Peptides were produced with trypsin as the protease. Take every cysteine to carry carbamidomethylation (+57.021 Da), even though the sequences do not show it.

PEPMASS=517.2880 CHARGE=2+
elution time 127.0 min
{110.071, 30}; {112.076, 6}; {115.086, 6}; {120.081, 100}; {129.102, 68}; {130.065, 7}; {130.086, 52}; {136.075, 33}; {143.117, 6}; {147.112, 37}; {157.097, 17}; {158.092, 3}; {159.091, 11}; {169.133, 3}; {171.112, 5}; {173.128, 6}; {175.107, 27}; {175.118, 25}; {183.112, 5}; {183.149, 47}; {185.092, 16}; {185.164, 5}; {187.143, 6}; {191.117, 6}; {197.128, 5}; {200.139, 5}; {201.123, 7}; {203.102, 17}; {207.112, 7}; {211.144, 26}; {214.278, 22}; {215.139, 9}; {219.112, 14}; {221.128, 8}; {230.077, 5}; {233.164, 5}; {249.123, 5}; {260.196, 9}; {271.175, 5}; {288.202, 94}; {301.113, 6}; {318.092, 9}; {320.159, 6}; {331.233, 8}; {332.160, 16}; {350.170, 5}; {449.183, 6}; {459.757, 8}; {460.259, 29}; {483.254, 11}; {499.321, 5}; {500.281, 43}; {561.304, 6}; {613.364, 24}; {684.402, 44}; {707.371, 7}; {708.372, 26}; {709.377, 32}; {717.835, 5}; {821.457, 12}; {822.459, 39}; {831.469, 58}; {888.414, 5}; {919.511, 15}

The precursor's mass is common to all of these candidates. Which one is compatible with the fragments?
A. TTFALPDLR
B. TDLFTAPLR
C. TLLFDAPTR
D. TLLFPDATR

Answer: A
b and y ion matches: 8 for A, 2 for B, 2 for C and 2 for D.

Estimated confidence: 99%
Identified fragments: y1 175.12, y2 288.20, y4 500.28, y5 613.36, y6 684.40, y7 831.47, b2 203.10, b3 350.17, y1-17 158.09, y2-17 271.18, y4-17 483.25, b2-18 185.09, b3-18 332.16, a2 175.11, internal LP-28 183.15, internal FA-28 191.12, internal LP 211.14, internal FA 219.11, internal TF-28 221.13, internal TF 249.12, internal TFA 320.16, imm F 120.08